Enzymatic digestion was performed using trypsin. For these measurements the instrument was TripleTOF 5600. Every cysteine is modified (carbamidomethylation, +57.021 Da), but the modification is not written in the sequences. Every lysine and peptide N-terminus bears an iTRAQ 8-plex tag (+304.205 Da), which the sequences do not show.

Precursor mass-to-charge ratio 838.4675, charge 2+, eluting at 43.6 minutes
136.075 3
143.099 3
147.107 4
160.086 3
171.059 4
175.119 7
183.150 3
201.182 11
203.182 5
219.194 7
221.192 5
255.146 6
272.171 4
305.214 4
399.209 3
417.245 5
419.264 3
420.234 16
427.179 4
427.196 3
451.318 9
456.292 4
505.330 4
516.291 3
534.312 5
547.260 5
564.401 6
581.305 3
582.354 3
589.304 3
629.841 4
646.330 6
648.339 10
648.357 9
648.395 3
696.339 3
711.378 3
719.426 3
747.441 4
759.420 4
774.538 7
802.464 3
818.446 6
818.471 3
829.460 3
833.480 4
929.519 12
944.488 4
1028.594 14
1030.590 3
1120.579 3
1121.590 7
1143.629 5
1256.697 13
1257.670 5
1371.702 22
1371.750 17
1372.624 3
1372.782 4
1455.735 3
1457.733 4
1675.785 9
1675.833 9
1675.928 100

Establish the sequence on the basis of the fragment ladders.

Taking the precursor at m/z 838.4675 with its charge of 2+, we get a neutral mass of 1674.920 Da.

y fragments, read from the C-terminus, starting with one water and one proton (19.018):
y1 175.119: +156.101 = R
y2 272.171: +97.052 = P
y? 547.260: +275.089 = perhaps M(+15.99) + Q (order unknown)
y? 646.330: +99.070 = V
y? 759.420: +113.090 = L/I
y? 929.519: +170.099 = perhaps A + V, or G + L/I (order unknown)
y? 1028.594: +99.075 = V
y? 1143.629: +115.035 = D
y? 1256.697: +113.068 = L/I
Subtracting the last y ion from MH+: 419.23 = D with the terminal +304.21

Take a proton (1.007) as the start and read the b series from the N-terminus:
b1 420.234: +419.227 = D with the terminal +304.21
b3 648.357: +228.123 = perhaps D + L/I, or E + V (order unknown)
b5 818.446: +170.089 = perhaps A + V, or G + L/I (order unknown)
b7 1030.590: +212.144 = perhaps L/I + V (order unknown)

Joining the ladders at b 818.446 and y 929.519: 71.03 = A
Joining the ladders at b 818.446 and y 759.420: 99.07 = V

Reading, N- to C-terminus: DLDVAVLV{275.089}PR (unresolved stretches are given as masses). I and L are not distinguished.

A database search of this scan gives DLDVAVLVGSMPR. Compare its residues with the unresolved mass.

GSM weighs 275.094, for the gap of 275.089.
The peptide's calculated mass is 1674.928 Da.

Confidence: 0.99
Fragment annotation: precursor (1675.928), b1 (420.234), y10 (1028.594), y12 (1256.697), y9 (929.519), b3 (648.357), y1 (175.119), y2-NH3 (255.146), b5 (818.446), y6 (646.330), y5 (547.260), y11 (1143.629), y2 (272.171), a2 (505.330), y7 (759.420), b7 (1030.590), precursor-H2O++ (829.460)